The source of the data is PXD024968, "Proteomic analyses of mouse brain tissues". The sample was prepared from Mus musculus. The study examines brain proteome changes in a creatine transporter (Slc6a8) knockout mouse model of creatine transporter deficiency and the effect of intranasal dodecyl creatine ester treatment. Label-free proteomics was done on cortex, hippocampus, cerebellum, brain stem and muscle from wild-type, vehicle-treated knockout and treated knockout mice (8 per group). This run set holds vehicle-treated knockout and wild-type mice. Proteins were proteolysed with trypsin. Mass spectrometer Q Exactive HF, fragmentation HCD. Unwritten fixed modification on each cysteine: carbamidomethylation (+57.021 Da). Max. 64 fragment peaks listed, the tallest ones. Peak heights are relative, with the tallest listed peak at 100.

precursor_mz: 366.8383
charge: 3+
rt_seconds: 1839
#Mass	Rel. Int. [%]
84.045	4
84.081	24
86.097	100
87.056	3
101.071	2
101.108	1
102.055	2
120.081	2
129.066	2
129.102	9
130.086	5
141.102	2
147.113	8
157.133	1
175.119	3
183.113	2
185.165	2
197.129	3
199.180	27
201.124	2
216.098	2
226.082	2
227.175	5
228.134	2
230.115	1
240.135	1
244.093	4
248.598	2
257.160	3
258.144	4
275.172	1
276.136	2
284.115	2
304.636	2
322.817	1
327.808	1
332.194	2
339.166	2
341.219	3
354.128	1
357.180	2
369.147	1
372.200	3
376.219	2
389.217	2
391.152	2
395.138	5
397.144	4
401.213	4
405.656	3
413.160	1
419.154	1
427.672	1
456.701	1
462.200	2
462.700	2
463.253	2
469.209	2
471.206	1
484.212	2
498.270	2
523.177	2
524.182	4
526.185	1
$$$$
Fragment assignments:
86.097 imm L/I
199.180 a2
84.081 imm K-NH3
129.102 y1-H2O
147.113 y1
227.175 b2
130.086 y1-NH3
258.144 y2-NH3
84.045 imm Q-NH3
257.160 y2-H2O
341.219 b3
87.056 imm N
101.071 imm Q
228.134 int IN
523.177 b4
484.212 y8-H2O++
376.219 y3
201.124 int LS
463.253 y4
183.113 int LS-H2O
427.672 y7-H2O++
275.172 y2
101.108 imm K
230.115 int TQ
Proposed peptide: LINELSTQK with an iron(III) ion in place of three protons (+52.911 Da); the site is not settled
ID confidence: 0.75